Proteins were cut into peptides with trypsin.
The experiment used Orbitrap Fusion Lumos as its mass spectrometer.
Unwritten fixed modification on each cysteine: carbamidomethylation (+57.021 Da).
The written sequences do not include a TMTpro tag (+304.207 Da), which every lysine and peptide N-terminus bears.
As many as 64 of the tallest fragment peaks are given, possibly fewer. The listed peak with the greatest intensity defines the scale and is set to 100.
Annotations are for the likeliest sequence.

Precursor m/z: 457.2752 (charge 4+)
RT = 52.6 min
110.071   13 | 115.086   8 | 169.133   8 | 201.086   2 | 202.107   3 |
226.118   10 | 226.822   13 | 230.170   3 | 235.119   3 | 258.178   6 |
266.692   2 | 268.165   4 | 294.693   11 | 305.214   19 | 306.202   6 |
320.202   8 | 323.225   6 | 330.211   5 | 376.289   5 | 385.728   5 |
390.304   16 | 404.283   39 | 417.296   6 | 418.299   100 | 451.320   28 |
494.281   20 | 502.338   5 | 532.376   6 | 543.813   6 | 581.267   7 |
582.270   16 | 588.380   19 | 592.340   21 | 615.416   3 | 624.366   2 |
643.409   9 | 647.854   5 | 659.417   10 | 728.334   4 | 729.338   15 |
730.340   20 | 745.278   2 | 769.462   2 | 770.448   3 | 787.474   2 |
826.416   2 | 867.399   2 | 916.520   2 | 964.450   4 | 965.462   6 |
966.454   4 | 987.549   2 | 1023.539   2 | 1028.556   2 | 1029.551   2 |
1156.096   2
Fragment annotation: {"451.320": "y1+", "588.380": "y2+", "294.693": "y2++", "659.417": "y3+", "330.211": "y3++", "787.474": "y4+", "916.520": "y5+", "987.549": "y6+", "494.281": "y6++", "543.813": "y7++", "592.340": "y8++", "418.299": "b1+", "643.409": "b3+", "769.462": "y4-H2O+", "770.448": "y4-NH3+", "385.728": "y4-NH3++", "647.854": "y9-NH3++", "390.304": "a1+", "615.416": "a3+", "201.086": "AE internal", "226.118": "PQ internal", "268.165": "PVA internal", "110.071": "H immonium", "305.214": "tag ion"}
Proposed sequence: LPQPVAEQAHK
Probability: 99%
Formula: C70[13C]14H138N18[15N]4O22
Explained intensity: 59%
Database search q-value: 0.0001
Measured neutral mass: 1825.072 Da
Stretches of unproven order: P2-Q3